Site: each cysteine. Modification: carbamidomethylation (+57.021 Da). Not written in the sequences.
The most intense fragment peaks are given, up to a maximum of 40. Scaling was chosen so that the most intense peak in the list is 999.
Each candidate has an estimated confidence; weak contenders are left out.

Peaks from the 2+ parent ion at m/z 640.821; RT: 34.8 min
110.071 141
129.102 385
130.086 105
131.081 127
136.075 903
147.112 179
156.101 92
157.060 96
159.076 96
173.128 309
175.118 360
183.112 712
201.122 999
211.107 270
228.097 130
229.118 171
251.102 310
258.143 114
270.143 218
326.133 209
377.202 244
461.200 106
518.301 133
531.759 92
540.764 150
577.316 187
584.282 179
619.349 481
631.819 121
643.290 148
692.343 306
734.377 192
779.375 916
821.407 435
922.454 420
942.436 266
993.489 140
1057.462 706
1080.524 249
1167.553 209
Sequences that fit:
* ISSATSDTGSAKR [0.99]
Modifications: none
Formula: C50H89N17O22
Calculated mass: 1279.6368 Da
Matched intensity: 48%
Precursor neutral mass: 1279.627 Da
Peptide ends: one end was not made by the enzyme
What each peak is: 131.081 = internal SA-CO; 159.076 = internal SA; 173.128 = a2; 175.118 = y1; 183.112 = b2-H2O; 201.122 = b2; 270.143 = b3-H2O; 518.301 = y5; 531.759 = y11-H2O^2; 540.764 = y11^2; 584.282 = y12^2; 619.349 = y6; 631.819 = prec-H2O^2; 734.377 = y7; 821.407 = y8; 922.454 = y9; 993.489 = y10; 1080.524 = y11; 1167.553 = y12

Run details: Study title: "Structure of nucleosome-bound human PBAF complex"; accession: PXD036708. Sample source (organism): Homo sapiens. The sample: strain: Expi293F; material: purified recombinant PBAF complex bound to acetylated nucleosome; treatment: DSS cross-linking with ADP-BeF3. Digestion was done with trypsin. Instrument: Q Exactive, HCD.